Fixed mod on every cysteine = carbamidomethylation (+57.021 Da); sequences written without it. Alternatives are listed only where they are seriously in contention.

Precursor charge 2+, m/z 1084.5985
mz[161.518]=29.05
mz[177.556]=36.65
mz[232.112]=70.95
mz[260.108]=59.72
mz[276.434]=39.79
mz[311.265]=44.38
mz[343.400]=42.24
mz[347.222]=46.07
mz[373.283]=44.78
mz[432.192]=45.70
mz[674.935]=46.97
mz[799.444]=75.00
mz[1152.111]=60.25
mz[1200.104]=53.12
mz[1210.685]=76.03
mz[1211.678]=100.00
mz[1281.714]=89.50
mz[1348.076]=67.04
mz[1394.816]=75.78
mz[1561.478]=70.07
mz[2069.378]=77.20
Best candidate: CVATTAAVLAGGALIGYLVGYK, probability 90%
PTMs: only the fixed ones
Formula: C99H162N24O28S
Precursor error: +5.2 ppm
Observed mass: 2167.182 Da
Stretches of unproven order: C1-V2, A3-T4, T5-V8, G11-I15, G16-K22
Interpreted peaks: 232.112 = a2 | 260.108 = b2 | 432.192 = b4 | 799.444 = y7 | 1210.685 = y12 | 1211.678 = y12 isotope | 1281.714 = y13 | 1394.816 = y14

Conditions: Protease used: trypsin. Ion dissociation was performed by HCD.